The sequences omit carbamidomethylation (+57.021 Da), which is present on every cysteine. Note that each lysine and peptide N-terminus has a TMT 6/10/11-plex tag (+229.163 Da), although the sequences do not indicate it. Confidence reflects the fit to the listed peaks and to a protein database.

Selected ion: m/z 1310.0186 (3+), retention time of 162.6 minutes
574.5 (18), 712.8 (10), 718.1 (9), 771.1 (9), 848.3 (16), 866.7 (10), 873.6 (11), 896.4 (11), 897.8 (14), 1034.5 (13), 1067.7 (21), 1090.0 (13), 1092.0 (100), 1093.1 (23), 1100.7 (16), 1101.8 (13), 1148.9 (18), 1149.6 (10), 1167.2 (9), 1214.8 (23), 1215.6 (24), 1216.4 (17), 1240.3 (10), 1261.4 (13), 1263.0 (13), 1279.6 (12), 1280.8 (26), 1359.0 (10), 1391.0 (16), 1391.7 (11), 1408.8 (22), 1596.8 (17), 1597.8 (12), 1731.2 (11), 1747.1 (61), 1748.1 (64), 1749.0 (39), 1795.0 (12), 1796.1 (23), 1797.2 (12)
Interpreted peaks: 574.5: y3 | 866.7: y5 | 896.4: b7 | 1034.5: y7 | 1067.7: y16²⁺ | 1092.0: b19²⁺ | 1100.7: b9 | 1101.8: b9 isotope | 1149.6: y8 | 1214.8: b10 | 1280.8: y9 | 1408.8: y10 | 1596.8: b14 | 1597.8: b14 isotope | 1747.1: y13 | 1748.1: y13 isotope | 1795.0: b16
Interpretation: AANPEIAGFNPDAVVVCQVPQLQMN[+0.9840]PAEYVVK 0.45; or AANPEIAGFNPDAVVVCQVPQLQ[+0.9840]MNPAEYVVK 0.35
These differ only in where the modification sits.
Precursor neutral mass: 3927.034 Da

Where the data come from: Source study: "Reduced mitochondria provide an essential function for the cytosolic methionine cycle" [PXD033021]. Material from Paratrimastix pyriformis was analysed. The sample: material: cells; tmt channels: differential centrifugation subcellular fractions (LOPIT). Digest: trypsin. Peptides were fragmented with CID and the spectra were recorded on Orbitrap Fusion. Fragment m/z values are accurate only to about 0.5.